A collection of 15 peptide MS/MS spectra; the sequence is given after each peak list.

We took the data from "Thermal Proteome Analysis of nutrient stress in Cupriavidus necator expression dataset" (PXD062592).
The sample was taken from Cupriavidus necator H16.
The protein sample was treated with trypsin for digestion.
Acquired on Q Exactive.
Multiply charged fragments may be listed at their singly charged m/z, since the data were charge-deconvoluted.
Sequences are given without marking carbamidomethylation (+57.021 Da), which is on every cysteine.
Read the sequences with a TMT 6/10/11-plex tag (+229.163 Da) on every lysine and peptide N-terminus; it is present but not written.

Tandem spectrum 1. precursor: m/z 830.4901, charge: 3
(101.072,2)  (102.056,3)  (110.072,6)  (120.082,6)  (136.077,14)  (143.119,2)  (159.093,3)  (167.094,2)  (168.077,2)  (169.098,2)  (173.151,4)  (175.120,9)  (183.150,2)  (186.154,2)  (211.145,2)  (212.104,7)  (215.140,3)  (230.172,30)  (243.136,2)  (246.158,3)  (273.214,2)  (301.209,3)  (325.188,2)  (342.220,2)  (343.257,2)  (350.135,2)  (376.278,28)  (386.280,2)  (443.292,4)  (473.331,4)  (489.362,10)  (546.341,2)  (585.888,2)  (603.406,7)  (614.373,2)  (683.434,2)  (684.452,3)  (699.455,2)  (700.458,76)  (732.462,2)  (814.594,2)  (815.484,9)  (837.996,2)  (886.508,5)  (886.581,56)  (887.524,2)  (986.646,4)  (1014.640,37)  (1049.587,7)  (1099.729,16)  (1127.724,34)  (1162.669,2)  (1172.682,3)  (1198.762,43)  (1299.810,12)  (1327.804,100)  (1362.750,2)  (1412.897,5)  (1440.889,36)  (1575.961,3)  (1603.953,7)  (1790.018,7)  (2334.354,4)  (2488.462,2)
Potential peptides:
- AKLDQLAELYADPNIK (0.99)
Precursor mass error: -1.0 ppm; Observed mass: 2488.448 Da
Explained peaks:
- b8, 1327.804
- y4, 700.458
- b4, 886.581
- b7, 1198.762
- b5, 1014.640
- b9, 1440.889
- b6, 1127.724
- tag ion, 230.172
- y1, 376.278
- a6, 1099.729
- imm(Y), 136.077
- a8, 1299.810
- y2, 489.362
- y5, 815.484
- int PN, 212.104
- y3, 603.406
- b12, 1790.018
- y7, 1049.587
- b10, 1603.953
- a9, 1412.897
- a5, 986.646
- b1, 301.209
- imm(E), 102.056
- int EL-CO, 215.140
- a10, 1575.961
- y8, 1162.669
- int YAD, 350.135
- imm(Q), 101.072
- int EL, 243.136
- y4-NH3(2+), 342.220
- b11(2+), 837.996
- a1, 273.214
- y4-NH3, 683.434
- b3(2+), 386.280
- y10, 1362.750
- int PNI, 325.188

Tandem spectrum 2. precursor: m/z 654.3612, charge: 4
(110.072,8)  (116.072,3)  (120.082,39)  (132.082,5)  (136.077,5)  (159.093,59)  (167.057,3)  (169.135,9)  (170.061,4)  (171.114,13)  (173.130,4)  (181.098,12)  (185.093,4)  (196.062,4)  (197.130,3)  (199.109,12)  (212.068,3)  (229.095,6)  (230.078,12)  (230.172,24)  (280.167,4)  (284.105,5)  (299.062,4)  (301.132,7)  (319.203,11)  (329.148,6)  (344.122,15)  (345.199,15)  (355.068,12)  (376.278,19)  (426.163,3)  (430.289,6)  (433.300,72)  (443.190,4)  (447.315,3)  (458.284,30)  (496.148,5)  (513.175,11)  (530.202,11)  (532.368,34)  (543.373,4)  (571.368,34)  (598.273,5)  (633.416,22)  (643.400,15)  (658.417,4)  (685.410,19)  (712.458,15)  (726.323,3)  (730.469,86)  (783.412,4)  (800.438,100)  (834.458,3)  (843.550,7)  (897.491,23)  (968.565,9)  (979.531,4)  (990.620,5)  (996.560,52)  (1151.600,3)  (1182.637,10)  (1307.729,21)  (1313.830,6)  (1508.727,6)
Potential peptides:
- DLINDPVWNNDVFLPTVGK (0.99)
Precursor mass error: -2.0 ppm; Observed mass: 2613.416 Da
Explained peaks:
- b5, 800.438
- y5, 730.469
- y2, 433.300
- imm(W), 159.093
- b7, 996.560
- imm(F), 120.082
- b3, 571.368
- y3, 532.368
- b2, 458.284
- tag ion, 230.172
- b6, 897.491
- y4, 633.416
- prec(2+), 1307.729
- y1, 376.278
- b4, 685.410
- b1, 345.199
- int NND, 344.122
- y5-H2O, 712.458
- int PT-CO, 171.114
- int PT, 199.109
- int PT-H2O, 181.098
- int ND, 230.078
- int WNND, 530.202
- b8, 1182.637
- a7, 968.565
- int PV-CO, 169.135
- y6, 843.550
- int WN, 301.132
- int NDV, 329.148
- int NN, 229.095
- a2, 430.289
- b11-NH3, 1508.727
- y7, 990.620
- b7-NH3, 979.531
- a3, 543.373
- int NNDV, 443.190
- b5-NH3, 783.412
- int PVWNND, 726.323
- int PV, 197.130

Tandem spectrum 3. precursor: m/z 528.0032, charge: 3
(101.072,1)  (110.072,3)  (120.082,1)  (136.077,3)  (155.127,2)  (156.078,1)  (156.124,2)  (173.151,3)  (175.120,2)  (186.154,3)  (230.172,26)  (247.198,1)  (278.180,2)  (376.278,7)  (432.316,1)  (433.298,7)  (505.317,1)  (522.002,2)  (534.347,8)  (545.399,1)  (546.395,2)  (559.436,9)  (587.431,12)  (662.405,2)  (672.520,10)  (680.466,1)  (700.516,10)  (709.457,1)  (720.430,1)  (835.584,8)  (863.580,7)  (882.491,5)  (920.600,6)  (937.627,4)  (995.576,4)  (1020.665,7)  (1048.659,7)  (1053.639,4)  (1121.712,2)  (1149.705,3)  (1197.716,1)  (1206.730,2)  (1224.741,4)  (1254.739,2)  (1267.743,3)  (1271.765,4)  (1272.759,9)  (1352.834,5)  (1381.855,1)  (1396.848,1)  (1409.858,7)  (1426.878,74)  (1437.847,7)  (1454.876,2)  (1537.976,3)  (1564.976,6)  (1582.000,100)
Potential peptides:
- KLYGQTGK (0.99)
Precursor mass error: +1.2 ppm; Observed mass: 1580.988 Da
Explained peaks:
- prec, 1582.000
- tag ion, 230.172
- b1, 587.431
- a2, 672.520
- b2, 700.516
- a1, 559.436
- a3, 835.584
- y3, 534.347
- b5, 1048.659
- b3, 863.580
- y1, 376.278
- a5, 1020.665
- y2, 433.298
- b4, 920.600
- y6, 882.491
- y7, 995.576
- imm(Y), 136.077
- b6, 1149.705
- a6, 1121.712
- prec-H2O(3+), 522.002
- y4, 662.405
- b7, 1206.730
- imm(Q), 101.072

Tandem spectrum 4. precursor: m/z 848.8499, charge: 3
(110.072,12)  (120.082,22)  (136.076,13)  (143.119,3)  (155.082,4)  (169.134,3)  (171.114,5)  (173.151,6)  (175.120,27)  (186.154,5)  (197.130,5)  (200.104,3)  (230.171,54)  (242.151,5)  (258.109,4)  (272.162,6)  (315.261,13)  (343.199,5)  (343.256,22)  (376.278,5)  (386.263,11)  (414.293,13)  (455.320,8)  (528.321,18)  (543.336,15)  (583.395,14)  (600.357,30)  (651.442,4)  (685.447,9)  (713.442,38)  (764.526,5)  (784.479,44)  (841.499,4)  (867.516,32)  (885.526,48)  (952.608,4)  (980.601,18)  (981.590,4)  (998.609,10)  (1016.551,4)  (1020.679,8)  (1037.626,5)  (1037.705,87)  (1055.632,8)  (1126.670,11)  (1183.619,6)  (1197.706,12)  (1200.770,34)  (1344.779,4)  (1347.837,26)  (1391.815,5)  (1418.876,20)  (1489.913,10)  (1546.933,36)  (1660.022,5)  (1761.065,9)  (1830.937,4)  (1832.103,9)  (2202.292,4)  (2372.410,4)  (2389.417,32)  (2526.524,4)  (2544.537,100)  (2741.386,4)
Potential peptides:
- LAEGIATIGAAFYPKPVIVR (0.99)
Precursor mass error: +1.3 ppm; Observed mass: 2543.528 Da
Explained peaks:
- prec, 2544.537
- y7, 1037.705
- tag ion, 230.171
- b7, 885.526
- b6, 784.479
- b5, 713.442
- y12, 1546.933
- y8, 1200.770
- b7-H2O, 867.516
- b4, 600.357
- y1, 175.120
- y9, 1347.837
- imm(F), 120.082
- b1, 343.256
- y10, 1418.876
- b8-H2O, 980.601
- b3, 543.336
- y5, 583.395
- imm(Y), 136.076
- b2, 414.293
- a1, 315.261
- b11, 1197.706
- b10, 1126.670
- y11, 1489.913
- b8, 998.609
- y15, 1832.103
- y14, 1761.065
- a5, 685.447
- b9, 1055.632
- y7-NH3, 1020.679
- int PK, 455.320
- int TIG, 272.162
- int PKPVI, 764.526
- y13, 1660.022
- int PV, 197.130
- b9-H2O, 1037.626
- int GIA, 242.151
- int GI, 171.114
- int GIAT, 343.199
- y19, 2202.292
- int AEG, 258.109
- int PKPV, 651.442
- b12, 1344.779
- int PV-CO, 169.134
- int GI-CO, 143.119
- int GAA, 200.104

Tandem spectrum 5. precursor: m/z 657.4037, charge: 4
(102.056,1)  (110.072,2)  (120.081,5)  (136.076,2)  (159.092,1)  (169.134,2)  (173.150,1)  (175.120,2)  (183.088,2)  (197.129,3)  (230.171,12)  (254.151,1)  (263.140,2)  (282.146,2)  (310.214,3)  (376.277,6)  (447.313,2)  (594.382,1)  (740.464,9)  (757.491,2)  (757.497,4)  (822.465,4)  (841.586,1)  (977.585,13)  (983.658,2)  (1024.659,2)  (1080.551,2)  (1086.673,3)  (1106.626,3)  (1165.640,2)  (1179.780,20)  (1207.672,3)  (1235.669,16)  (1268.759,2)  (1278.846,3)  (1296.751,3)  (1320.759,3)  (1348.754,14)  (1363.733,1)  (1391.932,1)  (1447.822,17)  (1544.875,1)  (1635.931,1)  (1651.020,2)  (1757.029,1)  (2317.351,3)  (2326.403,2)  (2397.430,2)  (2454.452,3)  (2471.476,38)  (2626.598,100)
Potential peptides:
- AGKFDEEIVPVLIPQRK (0.99)
Precursor mass error: +1.2 ppm; Observed mass: 2625.586 Da
Explained peaks:
- prec, 2626.598
- y8, 1179.780
- b9, 1447.822
- b7, 1235.669
- b8, 1348.754
- b5, 977.585
- tag ion, 230.171
- y4-NH3, 740.464
- y1, 376.277
- imm(F), 120.081
- a7, 1207.672
- a8, 1320.759
- y9, 1278.846
- b6, 1106.626
- int IVP, 310.214
- y4, 757.491
- y6, 983.658
- y16, 2326.403
- y10, 1391.932
- imm(E), 102.056
- b12, 1757.029
- b10, 1544.875

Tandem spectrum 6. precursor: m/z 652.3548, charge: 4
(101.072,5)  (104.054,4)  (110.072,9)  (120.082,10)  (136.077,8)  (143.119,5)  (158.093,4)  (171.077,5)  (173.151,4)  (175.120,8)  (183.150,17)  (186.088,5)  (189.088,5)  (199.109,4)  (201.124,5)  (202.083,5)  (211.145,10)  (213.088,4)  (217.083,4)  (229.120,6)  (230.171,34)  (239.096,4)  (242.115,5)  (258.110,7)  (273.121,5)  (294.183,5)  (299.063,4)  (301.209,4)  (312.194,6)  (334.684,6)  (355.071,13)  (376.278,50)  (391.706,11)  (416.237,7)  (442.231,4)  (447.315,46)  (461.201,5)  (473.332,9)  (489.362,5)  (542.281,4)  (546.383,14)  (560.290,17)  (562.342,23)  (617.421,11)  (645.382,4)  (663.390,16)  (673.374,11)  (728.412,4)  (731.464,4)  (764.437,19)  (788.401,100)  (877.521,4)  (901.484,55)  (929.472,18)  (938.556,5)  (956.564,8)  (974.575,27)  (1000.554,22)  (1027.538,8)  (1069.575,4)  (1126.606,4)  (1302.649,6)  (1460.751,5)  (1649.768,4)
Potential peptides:
- ADGSLDLVSTSNAATPLTTDAK (0.99)
Precursor mass error: +1.9 ppm; Observed mass: 2605.390 Da
Explained peaks:
- b6, 788.401
- b7, 901.484
- y1, 376.278
- y2, 447.315
- tag ion, 230.171
- y7, 974.575
- y3, 562.342
- b8, 1000.554
- y5, 764.437
- int PL-CO, 183.150
- b4, 560.290
- y4, 663.390
- b5, 673.374
- int PL, 211.145
- y7-H2O, 956.564
- b2, 416.237
- int TPL, 312.194
- int LD, 229.120
- int ST, 189.088
- b13, 1460.751
- int ST-H2O, 171.077
- int NA, 186.088
- int SNA, 273.121
- int SN, 202.083
- int SL, 201.124
- int TPL-H2O, 294.183
- y6, 877.521
- b1, 301.209
- int NA-CO, 158.093
- b9-H2O, 1069.575
- y4-H2O, 645.382
- int TP, 199.109
- b4-H2O, 542.281
- int TD, 217.083

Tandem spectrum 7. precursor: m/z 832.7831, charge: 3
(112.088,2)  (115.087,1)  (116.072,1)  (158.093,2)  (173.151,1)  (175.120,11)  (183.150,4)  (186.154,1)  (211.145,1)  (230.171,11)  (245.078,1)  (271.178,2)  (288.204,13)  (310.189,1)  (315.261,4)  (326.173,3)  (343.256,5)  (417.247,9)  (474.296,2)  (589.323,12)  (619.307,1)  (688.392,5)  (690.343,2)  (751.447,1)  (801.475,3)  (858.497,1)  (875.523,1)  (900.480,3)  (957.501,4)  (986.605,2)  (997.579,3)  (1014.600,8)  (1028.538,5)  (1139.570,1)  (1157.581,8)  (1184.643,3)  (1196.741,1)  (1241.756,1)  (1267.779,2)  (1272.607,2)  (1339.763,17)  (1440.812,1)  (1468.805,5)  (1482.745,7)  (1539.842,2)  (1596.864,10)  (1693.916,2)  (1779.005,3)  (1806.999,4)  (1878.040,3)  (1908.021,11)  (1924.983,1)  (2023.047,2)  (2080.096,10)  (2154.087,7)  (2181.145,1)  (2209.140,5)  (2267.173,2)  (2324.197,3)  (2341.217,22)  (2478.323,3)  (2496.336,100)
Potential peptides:
- IMDVLGRPIDEAGPIASDELR (0.99)
Precursor mass error: +0.7 ppm; Observed mass: 2495.327 Da
Explained peaks:
- prec, 2496.336
- b10, 1339.763
- y2, 288.204
- b3, 589.323
- y18, 1908.021
- tag ion, 230.171
- y1, 175.120
- b18, 2080.096
- b13, 1596.864
- y3, 417.247
- y11, 1157.581
- b7, 1014.600
- y14, 1482.745
- y20, 2154.087
- b19, 2209.140
- b4, 688.392
- b1, 343.256
- b11, 1468.805
- y10, 1028.538
- a1, 315.261
- int PI-CO, 183.150
- b15, 1806.999
- y9, 957.501
- b7-NH3, 997.579
- b5, 801.475
- a15, 1779.005
- b16, 1878.040
- int PID, 326.173
- y8, 900.480
- y1-NH3, 158.093
- y12, 1272.607
- y6, 690.343
- imm(R-NH3), 112.088
- y2-NH3, 271.178
- y19, 2023.047
- a7, 986.605
- b12, 1539.842
- b2, 474.296
- b14, 1693.916
- a11, 1440.812
- y11-H2O, 1139.570
- int PI, 211.145
- a19, 2181.145
- y5, 619.307
- int DE, 245.078
- b6, 858.497

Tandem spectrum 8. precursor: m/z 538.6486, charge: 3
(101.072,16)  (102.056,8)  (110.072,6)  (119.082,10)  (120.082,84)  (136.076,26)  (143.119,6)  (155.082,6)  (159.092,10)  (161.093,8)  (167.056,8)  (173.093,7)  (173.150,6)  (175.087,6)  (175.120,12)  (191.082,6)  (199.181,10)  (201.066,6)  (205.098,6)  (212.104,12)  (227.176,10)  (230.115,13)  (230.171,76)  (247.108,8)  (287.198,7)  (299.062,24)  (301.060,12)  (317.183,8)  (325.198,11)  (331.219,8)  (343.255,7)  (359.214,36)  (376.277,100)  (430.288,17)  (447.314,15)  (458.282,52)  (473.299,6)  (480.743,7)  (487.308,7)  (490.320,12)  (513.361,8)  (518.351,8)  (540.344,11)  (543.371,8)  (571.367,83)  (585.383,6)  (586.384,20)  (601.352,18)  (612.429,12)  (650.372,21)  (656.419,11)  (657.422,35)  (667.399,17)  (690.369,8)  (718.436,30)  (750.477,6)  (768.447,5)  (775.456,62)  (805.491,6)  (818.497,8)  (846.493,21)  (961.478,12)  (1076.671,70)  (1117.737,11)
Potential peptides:
- EVLFGATQYK (0.99)
Precursor mass error: +0.6 ppm; Observed mass: 1612.924 Da
Explained peaks:
- y1, 376.277
- imm(F), 120.082
- b3, 571.367
- tag ion, 230.171
- b5, 775.456
- b2, 458.282
- b1, 359.214
- b4, 718.436
- imm(Y), 136.076
- y3-NH3, 650.372
- b6, 846.493
- a2, 430.288
- y3, 667.399
- imm(Q), 101.072
- int TQ, 230.115
- int TQ-H2O, 212.104
- a3, 543.371
- a6, 818.497
- imm(E), 102.056
- a1, 331.219
- int AT, 173.093
- int FG, 205.098
- int AT-H2O, 155.082
- y4, 768.447

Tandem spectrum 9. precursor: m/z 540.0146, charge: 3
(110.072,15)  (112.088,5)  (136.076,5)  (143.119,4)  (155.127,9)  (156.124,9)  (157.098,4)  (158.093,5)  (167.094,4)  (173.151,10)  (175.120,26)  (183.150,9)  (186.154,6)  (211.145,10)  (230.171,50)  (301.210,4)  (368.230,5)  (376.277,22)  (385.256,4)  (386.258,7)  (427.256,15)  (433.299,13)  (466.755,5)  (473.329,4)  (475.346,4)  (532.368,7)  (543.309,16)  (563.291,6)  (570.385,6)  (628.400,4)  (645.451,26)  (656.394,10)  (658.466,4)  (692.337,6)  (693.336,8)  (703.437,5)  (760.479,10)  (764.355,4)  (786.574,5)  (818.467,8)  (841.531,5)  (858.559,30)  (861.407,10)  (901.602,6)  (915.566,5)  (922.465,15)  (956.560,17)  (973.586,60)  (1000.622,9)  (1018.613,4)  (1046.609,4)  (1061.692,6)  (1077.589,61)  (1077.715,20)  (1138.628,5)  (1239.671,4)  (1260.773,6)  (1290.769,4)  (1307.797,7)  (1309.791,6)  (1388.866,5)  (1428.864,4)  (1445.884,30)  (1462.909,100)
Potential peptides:
- RKDDIVGK (0.99)
Precursor mass error: +2.3 ppm; Observed mass: 1617.022 Da
Explained peaks:
- b4, 973.586
- tag ion, 230.171
- b3, 858.559
- y4, 645.451
- y1, 376.277
- b4-NH3, 956.560
- y2, 433.299
- y5, 760.479
- y3, 532.368
- b3-NH3, 841.531
- imm(R-NH3), 112.088

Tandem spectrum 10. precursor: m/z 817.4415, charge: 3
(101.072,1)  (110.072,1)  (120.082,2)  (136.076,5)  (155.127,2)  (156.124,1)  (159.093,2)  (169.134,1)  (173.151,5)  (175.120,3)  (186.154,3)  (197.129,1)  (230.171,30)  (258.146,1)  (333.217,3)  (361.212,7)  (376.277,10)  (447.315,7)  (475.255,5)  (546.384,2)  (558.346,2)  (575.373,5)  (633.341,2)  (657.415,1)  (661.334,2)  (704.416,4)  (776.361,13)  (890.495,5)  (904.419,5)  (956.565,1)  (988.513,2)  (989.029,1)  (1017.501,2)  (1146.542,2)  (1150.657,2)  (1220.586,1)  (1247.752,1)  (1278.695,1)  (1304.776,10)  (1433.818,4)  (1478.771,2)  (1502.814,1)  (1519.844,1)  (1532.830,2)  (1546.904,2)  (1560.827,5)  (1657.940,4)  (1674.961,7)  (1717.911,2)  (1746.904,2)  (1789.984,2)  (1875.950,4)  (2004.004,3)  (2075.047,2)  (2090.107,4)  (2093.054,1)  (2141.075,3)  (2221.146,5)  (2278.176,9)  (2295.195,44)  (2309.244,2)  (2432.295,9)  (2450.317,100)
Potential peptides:
- MNWDQIEGKWEQAK (0.99)
Precursor mass error: -0.2 ppm; Observed mass: 2449.303 Da
Explained peaks:
- prec, 2450.317
- tag ion, 230.171
- b4, 776.361
- y7, 1304.776
- y1, 376.277
- y10, 1674.961
- y2, 447.315
- b1, 361.212
- b5, 904.419
- y5, 890.495
- b2, 475.255
- b9, 1560.827
- y3, 575.373
- y10-NH3, 1657.940
- y8, 1433.818
- b11, 1875.950
- y13, 2090.107
- y4, 704.416
- b12, 2004.004
- a1, 333.217
- b6, 1017.501
- y11, 1789.984
- a3, 633.341
- a9, 1532.830
- b13, 2075.047
- imm(W), 159.093
- y9, 1546.904
- y3-NH3, 558.346
- b3, 661.334
- b10, 1746.904
- b7, 1146.542
- y6, 1247.752
- imm(Q), 101.072
- int IEGK, 657.415

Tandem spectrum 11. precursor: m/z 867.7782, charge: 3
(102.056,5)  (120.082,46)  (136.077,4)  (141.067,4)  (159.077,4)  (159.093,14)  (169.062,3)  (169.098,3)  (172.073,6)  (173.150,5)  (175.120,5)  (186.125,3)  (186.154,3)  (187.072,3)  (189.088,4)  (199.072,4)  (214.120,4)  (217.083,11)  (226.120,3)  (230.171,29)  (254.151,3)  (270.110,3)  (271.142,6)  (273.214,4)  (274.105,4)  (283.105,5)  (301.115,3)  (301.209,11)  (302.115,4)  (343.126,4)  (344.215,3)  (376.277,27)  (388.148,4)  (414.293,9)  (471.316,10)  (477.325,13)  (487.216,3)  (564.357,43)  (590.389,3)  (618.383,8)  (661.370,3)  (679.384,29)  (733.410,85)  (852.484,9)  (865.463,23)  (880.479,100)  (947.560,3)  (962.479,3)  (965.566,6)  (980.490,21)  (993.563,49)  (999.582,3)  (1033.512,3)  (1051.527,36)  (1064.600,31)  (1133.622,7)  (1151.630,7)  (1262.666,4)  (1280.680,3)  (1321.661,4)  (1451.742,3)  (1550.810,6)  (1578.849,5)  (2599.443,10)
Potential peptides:
- ALGFDFIASEGNVADWDSTK (0.99)
Precursor mass error: -1.4 ppm; Observed mass: 2600.313 Da
Explained peaks:
- b6, 880.479
- b5, 733.410
- b7, 993.563
- imm(F), 120.082
- y3, 564.357
- y7, 1051.527
- b8, 1064.600
- tag ion, 230.171
- y4, 679.384
- y1, 376.277
- y5, 865.463
- y6, 980.490
- imm(W), 159.093
- y2, 477.325
- b1, 301.209
- int SE, 217.083
- b3, 471.316
- b2, 414.293
- a6, 852.484
- b4, 618.383
- b9, 1151.630
- b9-H2O, 1133.622
- b13, 1550.810
- a7, 965.566
- int GN, 172.073
- int GNV, 271.142
- int EGN-H2O, 283.105
- imm(E), 102.056
- int ST, 189.088
- a1, 273.214
- int SEG, 274.105
- y10, 1321.661
- int AS, 159.077
- int SE-H2O, 199.072
- int SEGN, 388.148
- int NV, 214.120
- b10-H2O, 1262.666
- int DW, 302.115
- int AS-H2O, 141.067
- b12, 1451.742
- int EG-H2O, 169.062
- y6-H2O, 962.479
- a4, 590.389
- int EG, 187.072
- int NV-CO, 186.125
- y4-H2O, 661.370
- int EGN, 301.115
- b10, 1280.680
- y7-H2O, 1033.512

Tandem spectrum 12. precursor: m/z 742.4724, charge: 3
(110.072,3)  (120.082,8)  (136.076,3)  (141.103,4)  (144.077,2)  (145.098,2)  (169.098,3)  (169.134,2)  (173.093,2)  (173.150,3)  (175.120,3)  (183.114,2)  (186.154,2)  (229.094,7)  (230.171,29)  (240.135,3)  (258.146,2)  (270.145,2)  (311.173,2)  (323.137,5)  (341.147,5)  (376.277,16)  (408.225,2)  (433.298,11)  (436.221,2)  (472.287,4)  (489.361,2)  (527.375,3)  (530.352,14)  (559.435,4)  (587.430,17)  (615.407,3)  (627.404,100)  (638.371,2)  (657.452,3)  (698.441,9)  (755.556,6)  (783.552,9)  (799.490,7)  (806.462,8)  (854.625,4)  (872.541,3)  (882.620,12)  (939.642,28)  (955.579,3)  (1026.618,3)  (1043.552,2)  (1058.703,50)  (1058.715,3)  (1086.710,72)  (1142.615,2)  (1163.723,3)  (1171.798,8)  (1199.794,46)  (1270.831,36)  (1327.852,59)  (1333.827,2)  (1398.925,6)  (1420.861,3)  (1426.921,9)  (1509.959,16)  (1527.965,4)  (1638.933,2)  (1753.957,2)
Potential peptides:
- KPVVGFIAGVTAPPGK (0.99)
Precursor mass error: +1.7 ppm; Observed mass: 2224.395 Da
Explained peaks:
- y4, 627.404
- b6, 1086.710
- b9, 1327.852
- b7, 1199.794
- b8, 1270.831
- tag ion, 230.171
- b5, 939.642
- b1, 587.430
- y1, 376.277
- b11-H2O, 1509.959
- y3, 530.352
- b4, 882.620
- y2, 433.298
- y5, 698.441
- b3, 783.552
- b10, 1426.921
- a7, 1171.798
- imm(F), 120.082
- y6, 799.490
- a10, 1398.925
- a3, 755.556
- a1, 559.435
- b11, 1527.965
- a4, 854.625
- int AP-CO, 141.103
- y8, 955.579
- a6, 1058.715
- int AP, 169.098
- int GVT-H2O, 240.135
- y9, 1026.618
- int GVT, 258.146
- int TA-CO, 145.098
- int TA, 173.093
- int TAP, 270.145

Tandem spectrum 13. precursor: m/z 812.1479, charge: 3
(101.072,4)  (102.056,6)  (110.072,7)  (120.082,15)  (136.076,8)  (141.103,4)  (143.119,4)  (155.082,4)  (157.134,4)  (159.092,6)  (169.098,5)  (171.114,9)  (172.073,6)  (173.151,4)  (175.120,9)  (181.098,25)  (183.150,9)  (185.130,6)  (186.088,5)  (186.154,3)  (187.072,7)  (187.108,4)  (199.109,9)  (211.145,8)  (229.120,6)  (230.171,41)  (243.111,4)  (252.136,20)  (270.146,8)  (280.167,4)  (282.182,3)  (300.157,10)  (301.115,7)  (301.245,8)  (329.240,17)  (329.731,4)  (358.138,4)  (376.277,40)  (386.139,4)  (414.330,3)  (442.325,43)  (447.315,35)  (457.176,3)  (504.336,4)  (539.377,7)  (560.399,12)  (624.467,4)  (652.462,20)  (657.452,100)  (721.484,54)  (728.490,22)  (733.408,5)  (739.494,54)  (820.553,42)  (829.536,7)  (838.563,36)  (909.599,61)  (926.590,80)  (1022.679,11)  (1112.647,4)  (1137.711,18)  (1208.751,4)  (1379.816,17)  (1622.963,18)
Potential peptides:
- VLPLSVALDANGEPTAPLAK (0.99)
Precursor mass error: -1.2 ppm; Observed mass: 2433.422 Da
Explained peaks:
- y4, 657.452
- y7, 926.590
- b7, 909.599
- b5, 739.494
- b5-H2O, 721.484
- b2, 442.325
- b6-H2O, 820.553
- tag ion, 230.171
- y1, 376.277
- b6, 838.563
- y2, 447.315
- int PT-H2O, 181.098
- y5, 728.490
- int PTA-H2O, 252.136
- b4, 652.462
- b9, 1137.711
- b12, 1379.816
- b1, 329.240
- y3, 560.399
- b8, 1022.679
- int ALD, 300.157
- int LP-CO, 183.150
- int PT, 199.109
- int VA, 171.114
- int PTA, 270.146
- a1, 301.245
- int LP, 211.145
- int DAN, 301.115
- int DA, 187.072
- y6, 829.536
- b3, 539.377
- int NG, 172.073
- int LD, 229.120
- imm(E), 102.056
- int AL, 185.130
- int AP, 169.098
- int AN, 186.088
- int DANG, 358.138
- int ANG, 243.111
- int AL-CO, 157.134
- y9, 1112.647
- int SV, 187.108
- int AP-CO, 141.103
- a4, 624.467
- int VA-CO, 143.119
- b10, 1208.751
- a2, 414.330
- int APL, 282.182

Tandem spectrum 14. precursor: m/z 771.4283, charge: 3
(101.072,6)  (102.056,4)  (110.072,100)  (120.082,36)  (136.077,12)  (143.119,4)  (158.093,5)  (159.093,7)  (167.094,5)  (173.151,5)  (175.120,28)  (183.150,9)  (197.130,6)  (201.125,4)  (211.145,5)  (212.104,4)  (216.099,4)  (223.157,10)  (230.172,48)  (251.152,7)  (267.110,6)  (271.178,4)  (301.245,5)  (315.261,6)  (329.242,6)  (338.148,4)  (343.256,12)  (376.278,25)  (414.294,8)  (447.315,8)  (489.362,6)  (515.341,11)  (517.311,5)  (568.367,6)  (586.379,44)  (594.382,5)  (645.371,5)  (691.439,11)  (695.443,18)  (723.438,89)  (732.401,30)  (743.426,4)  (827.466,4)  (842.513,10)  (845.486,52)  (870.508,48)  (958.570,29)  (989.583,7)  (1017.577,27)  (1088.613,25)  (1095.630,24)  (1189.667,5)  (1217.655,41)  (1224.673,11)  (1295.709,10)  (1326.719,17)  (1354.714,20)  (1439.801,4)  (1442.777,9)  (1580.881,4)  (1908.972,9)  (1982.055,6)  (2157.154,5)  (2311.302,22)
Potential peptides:
- IATAHFFAEHILSQASALR (0.99)
Precursor mass error: -0.4 ppm; Observed mass: 2311.263 Da
Explained peaks:
- imm(H), 110.072
- b5, 723.438
- y8, 845.486
- b6, 870.508
- tag ion, 230.172
- b4, 586.379
- b9, 1217.655
- imm(F), 120.082
- y7, 732.401
- y9, 958.570
- y1, 175.120
- b7, 1017.577
- b8, 1088.613
- y10, 1095.630
- b10, 1354.714
- a5, 695.443
- a10, 1326.719
- b1, 343.256
- b3, 515.341
- y11, 1224.673
- y12, 1295.709
- a6, 842.513
- int HI-CO, 223.157
- y13, 1442.777
- b2, 414.294
- int HI, 251.152
- a7, 989.583
- a1, 315.261
- imm(Q), 101.072
- int EH, 267.110
- b4-H2O, 568.367
- y6, 645.371
- y1-NH3, 158.093
- a9, 1189.667
- y5, 517.311
- imm(E), 102.056
- b12, 1580.881
- int AEH, 338.148
- y2-NH3, 271.178
- int LS, 201.125
- int SQ, 216.099

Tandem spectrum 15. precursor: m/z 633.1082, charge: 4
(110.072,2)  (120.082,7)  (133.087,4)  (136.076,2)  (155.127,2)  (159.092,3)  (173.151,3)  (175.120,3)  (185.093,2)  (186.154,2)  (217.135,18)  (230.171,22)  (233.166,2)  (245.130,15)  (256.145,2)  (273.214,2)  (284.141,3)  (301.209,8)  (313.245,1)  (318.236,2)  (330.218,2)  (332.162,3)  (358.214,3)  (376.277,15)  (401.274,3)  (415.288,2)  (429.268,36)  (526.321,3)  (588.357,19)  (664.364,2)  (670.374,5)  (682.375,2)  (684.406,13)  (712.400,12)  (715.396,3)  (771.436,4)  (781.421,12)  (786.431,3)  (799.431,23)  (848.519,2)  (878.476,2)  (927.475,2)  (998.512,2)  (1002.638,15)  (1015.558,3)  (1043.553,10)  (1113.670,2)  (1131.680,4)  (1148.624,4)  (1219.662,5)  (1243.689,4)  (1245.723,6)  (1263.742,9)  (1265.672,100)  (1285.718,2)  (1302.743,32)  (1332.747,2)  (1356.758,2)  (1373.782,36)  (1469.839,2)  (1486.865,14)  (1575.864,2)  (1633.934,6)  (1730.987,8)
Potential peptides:
- AQPWSPFIAGNEGKPDK (0.99)
Precursor mass error: +1.6 ppm; Observed mass: 2528.404 Da
Explained peaks:
- b2, 429.268
- y9, 1373.782
- y8, 1302.743
- b5, 799.431
- tag ion, 230.171
- y3, 588.357
- int PF-CO, 217.135
- y5, 1002.638
- y1, 376.277
- int PF, 245.130
- y10, 1486.865
- a4, 684.406
- b4, 712.400
- b5-H2O, 781.421
- b7, 1043.553
- b1, 301.209
- y12, 1730.987
- imm(F), 120.082
- y7, 1245.723
- y11, 1633.934
- y6, 1131.680
- a5, 771.436
- b3, 526.321
- int PFI, 358.214
- a2, 401.274
- int PW, 284.141
- a7, 1015.558
- int SPF, 332.162
- imm(W), 159.092
- y9-NH3, 1356.758
- y6-H2O, 1113.670
- b6-H2O, 878.476
- int PW-CO, 256.145
- a1, 273.214
- int GK, 415.288
- int SP, 185.093
- y10-NH3, 1469.839
- y8-NH3, 1285.718